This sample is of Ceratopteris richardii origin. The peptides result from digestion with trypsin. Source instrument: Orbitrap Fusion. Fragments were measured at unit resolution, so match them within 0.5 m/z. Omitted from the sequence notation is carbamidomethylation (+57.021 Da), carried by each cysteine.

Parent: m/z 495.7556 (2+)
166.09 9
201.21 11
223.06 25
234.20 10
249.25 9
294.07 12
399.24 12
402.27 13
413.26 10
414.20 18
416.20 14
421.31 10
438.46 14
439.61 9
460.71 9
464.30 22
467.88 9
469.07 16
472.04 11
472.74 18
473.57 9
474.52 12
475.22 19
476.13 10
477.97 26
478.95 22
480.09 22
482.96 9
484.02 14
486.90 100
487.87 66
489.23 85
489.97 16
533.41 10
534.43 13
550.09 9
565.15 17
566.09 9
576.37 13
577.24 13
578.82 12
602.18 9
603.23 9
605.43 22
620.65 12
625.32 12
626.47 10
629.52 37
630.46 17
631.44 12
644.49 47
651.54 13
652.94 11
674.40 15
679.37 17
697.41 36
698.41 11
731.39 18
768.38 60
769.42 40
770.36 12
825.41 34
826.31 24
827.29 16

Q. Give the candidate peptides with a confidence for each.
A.
#1 YLHPSVAGF (prob. 0.99)

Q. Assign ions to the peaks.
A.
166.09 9 y1
201.21 11 n/a
223.06 25 y2
234.20 10 n/a
249.25 9 n/a
294.07 12 y3
399.24 12 n/a
402.27 13 n/a
413.26 10 n/a
414.20 18 b3
416.20 14 n/a
421.31 10 n/a
438.46 14 n/a
439.61 9 n/a
460.71 9 n/a
464.30 22 n/a
467.88 9 n/a
469.07 16 n/a
472.04 11 n/a
472.74 18 n/a
473.57 9 n/a
474.52 12 n/a
475.22 19 n/a
476.13 10 n/a
477.97 26 n/a
478.95 22 n/a
480.09 22 n/a
482.96 9 n/a
484.02 14 n/a
486.90 100 precursor-H2O++
487.87 66 n/a
489.23 85 n/a
489.97 16 n/a
533.41 10 n/a
534.43 13 n/a
550.09 9 n/a
565.15 17 n/a
566.09 9 n/a
576.37 13 n/a
577.24 13 y6
578.82 12 n/a
602.18 9 n/a
603.23 9 n/a
605.43 22 n/a
620.65 12 n/a
625.32 12 n/a
626.47 10 n/a
629.52 37 n/a
630.46 17 n/a
631.44 12 n/a
644.49 47 n/a
651.54 13 n/a
652.94 11 n/a
674.40 15 n/a
679.37 17 b6-H2O
697.41 36 b6
698.41 11 b6 iso1
731.39 18 n/a
768.38 60 b7
769.42 40 n/a
770.36 12 n/a
825.41 34 b8
826.31 24 n/a
827.29 16 n/a

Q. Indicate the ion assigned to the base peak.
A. m/z 486.90, ion precursor-H2O++, the whole peptide after loss of water.

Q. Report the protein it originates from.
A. Phosphoglycerate kinase (KP509_10G038000, A0A8T2U0V9), residues 262 to 270.

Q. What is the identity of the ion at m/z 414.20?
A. The peak at m/z 414.20 is assigned to b3, which represents the first 3 residues (YLH), charge 1+.